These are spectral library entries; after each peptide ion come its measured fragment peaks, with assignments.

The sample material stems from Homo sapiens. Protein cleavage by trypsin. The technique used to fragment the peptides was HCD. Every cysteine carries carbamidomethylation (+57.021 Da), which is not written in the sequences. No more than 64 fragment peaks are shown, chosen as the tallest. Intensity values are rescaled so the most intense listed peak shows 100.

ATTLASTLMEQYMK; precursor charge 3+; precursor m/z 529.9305
110.061/18
120.081/83
127.086/19
129.066/21
129.102/58 (y1-H2O)
130.086/48 (y1-NH3)
136.076/60 (immonium Y)
143.118/23
145.097/44 (a2)
147.113/76 (y1)
155.082/15 (b2-H2O)
169.097/15
169.133/22
172.072/16
173.092/36 (b2)
175.120/18
183.113/16
185.092/17
186.124/25
187.144/100
197.129/14
199.181/14
213.087/18
215.139/56
228.134/36
240.098/17
249.122/21
256.130/35 (b3-H2O)
258.109/20
260.196/35
261.090/16
277.118/18
278.152/34 (y2)
286.176/15 (internal TLA)
316.149/18
334.139/21
369.214/14 (b4-H2O)
371.230/18
389.148/33 (internal MEQ)
403.162/19 (internal EQY-H2O)
421.170/15 (internal EQY)
441.213/40 (y3)
458.260/14 (b5)
488.313/18
506.309/14
532.258/17
552.252/22 (y4-NH3)
569.271/33 (y4)
575.342/51
592.309/15
610.321/28
629.305/39
635.385/14
646.377/85
680.311/20 (y5-H2O)
698.316/81 (y5)
718.390/28
723.401/14
815.436/17
816.444/24
829.357/97 (y6)
830.348/40
916.508/18
942.445/17 (y7)
Estimated confidence: 0.99

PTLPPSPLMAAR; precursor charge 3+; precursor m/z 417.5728
110.072/4
120.082/9
148.171/4
153.800/4
158.094/5 (y1-NH3)
162.611/4
169.739/4
175.120/21 (y1)
181.098/6 (b2-H2O)
183.150/25 (internal LP-CO)
211.146/10 (internal LP)
264.136/28 (internal PPS-H2O)
282.147/27 (internal PPS)
294.184/6 (b3-H2O)
296.161/9
312.194/9 (b3)
317.194/23 (y3)
322.694/6
329.691/13 (y6^2+)
364.202/7 (y7-H2O^2+)
409.247/27 (b4)
448.239/100 (y4)
561.324/64 (y5)
575.325/29 (b6-H2O)
593.336/13 (b6)
643.365/7
658.373/42 (y6)
709.406/6
711.732/8
1119.457/8
Estimated confidence: 0.99

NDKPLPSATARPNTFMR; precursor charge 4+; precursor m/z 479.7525
101.072/6
102.055/15
110.072/38
112.087/8 (immonium R-NH3)
115.087/12
116.071/8
120.081/69 (immonium F)
129.102/100
130.065/8
130.087/28
131.082/5
136.076/29
141.102/5
145.097/5
147.113/25
157.097/11
157.134/7
159.077/8
167.082/9
173.129/12
175.119/38 (y1)
183.149/16
185.056/8
185.165/12
186.124/7
200.140/6
201.124/9
203.066/5
203.121/7
209.093/6
211.145/9
225.099/7
226.118/9 (internal ATA-H2O)
231.060/5
231.124/12
240.134/5
244.130/5 (internal ATA)
244.165/5
258.145/11
296.125/5
301.130/5
313.152/5 (internal PNT)
341.147/9 (b3-NH3)
369.169/8
390.198/9
432.657/8
496.760/7 (y8^2+)
547.285/20 (y9^2+)
550.228/13
561.358/9
568.309/8 (b5)
569.293/12
573.796/5 (y10-H2O^2+)
582.800/17 (y10^2+)
617.312/8 (y11-H2O^2+)
626.316/36 (y11^2+)
631.309/9
665.836/16 (y12-H2O^2+)
674.844/11 (y12^2+)
697.299/6
699.374/5
765.372/23 (y6)
770.904/6 (y14-H2O^2+)
779.912/5 (y14^2+)
Estimated confidence: 0.99

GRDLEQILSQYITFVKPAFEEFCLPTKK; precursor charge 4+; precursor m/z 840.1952
101.071/17 (immonium Q)
102.055/8 (immonium E)
120.081/47 (immonium F)
129.102/100 (y1-H2O)
136.076/52 (immonium Y)
141.101/5 (internal PA-CO)
147.112/9 (y1)
169.097/7 (internal PA)
197.128/8 (internal IT-H2O)
201.122/7 (internal LS)
215.139/7 (internal IT)
216.097/27 (internal SQ)
219.148/6
221.128/27 (internal TF-CO)
228.170/16 (internal VK)
230.150/6 (internal TK)
249.123/33 (internal TF)
249.159/13 (internal YI-CO)
275.207/8 (y2)
277.154/6 (internal YI)
327.202/19 (internal PTK)
344.196/16
348.192/12 (internal TFV)
350.174/8 (b6^2+)
360.190/7 (internal YIT-H2O)
378.201/7 (internal YIT)
379.160/10 (internal SQY)
406.716/15 (b7^2+)
442.240/7 (b4)
455.294/6 (y4-H2O)
473.307/41 (y4)
571.282/21 (b5)
573.300/6
574.249/8 (internal PAFEE)
586.391/7 (y5)
588.305/8
652.330/7 (b11^2+)
671.346/9 (a6)
699.340/75 (b6)
733.868/8 (y12^2+)
734.371/11 (y12^2+ M+1)
746.419/10 (y6)
784.428/37 (a7)
797.920/8 (y13^2+)
812.424/68 (b7)
893.487/10 (y7)
897.522/9
925.508/24 (b8)
971.504/6 (y16^2+)
972.504/8
994.551/10
1012.542/9 (b9)
1013.529/8
1022.535/10 (y8)
1028.543/6
1112.584/7
1140.597/23 (b10)
1276.636/5
1298.639/6 (y10)
1303.644/8
1369.662/5
1466.729/38 (y12)
1467.734/38 (y12 M+1)
1595.802/5
Estimated confidence: 0.99

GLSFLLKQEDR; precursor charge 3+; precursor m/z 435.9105
103.055/3
110.072/23
115.087/3
120.081/100 (immonium F)
127.087/4
129.103/63
130.087/12
136.076/30
141.066/17
143.118/94 (a2)
147.059/4
147.113/22
157.084/19
158.093/3 (y1-NH3)
159.076/8
169.133/3
171.113/22 (b2)
173.128/4 (internal LS-CO)
175.119/43 (y1)
177.103/12
187.108/10
187.143/3
189.102/3
199.053/3
199.181/21
201.124/4 (internal LS)
204.135/4
207.113/41 (internal SF-CO)
210.951/9
215.140/3
233.164/11
235.108/36 (internal SF)
242.187/7 (internal LK)
247.108/4
260.196/9
272.171/8
277.119/4
288.203/4
290.146/14 (y2)
294.181/8
301.134/3
338.176/3 (y5^2+)
348.192/12 (internal LSF)
394.717/9 (y6^2+)
405.216/3 (b4)
419.189/8 (y3)
430.298/3
438.234/7
451.260/12 (y7^2+)
488.258/4
524.792/8 (y8^2+)
530.225/3 (y4-NH3)
547.247/31 (y4)
553.269/7
568.310/15 (y9^2+)
575.293/4
645.383/4
675.340/38 (y5)
688.376/4
699.332/4
756.355/16
788.424/31 (y6)
801.457/9
901.506/11 (y7)
Estimated confidence: 0.99

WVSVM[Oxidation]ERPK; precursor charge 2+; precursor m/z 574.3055
120.082/4
129.103/20 (y1-H2O)
130.066/12
132.082/4
136.077/16
158.061/4
159.093/28 (immonium W)
159.114/5
170.062/6
175.120/10
186.129/6
187.088/6
190.055/10
213.140/14
226.120/12
228.136/5
229.135/5
240.137/4
241.069/10
241.136/39
244.094/4
244.168/4 (y2)
256.146/6
258.162/100 (a2)
269.130/6
272.141/4
274.157/14
286.157/23 (b2)
288.206/10
302.151/4
319.176/6
325.189/5
400.271/4 (y3)
431.729/17 (y7^2+)
448.218/5
481.264/10 (y8^2+)
529.313/4 (y4)
533.793/16
542.308/12 (p-CH4SO^2+)
551.799/4
557.209/4
565.299/6 (p-H2O^2+)
565.792/23 (p-NH3^2+)
571.320/4
611.282/30
612.360/10
650.365/4
660.358/11
676.355/17 (y5)
710.384/5
711.412/6
726.314/23
775.422/12 (y6)
797.351/35
798.329/8
798.465/51
799.458/21
809.459/15
846.458/32
862.454/100 (y7)
897.515/6
910.432/13
911.449/12
961.529/11 (y8)
Estimated confidence: 0.99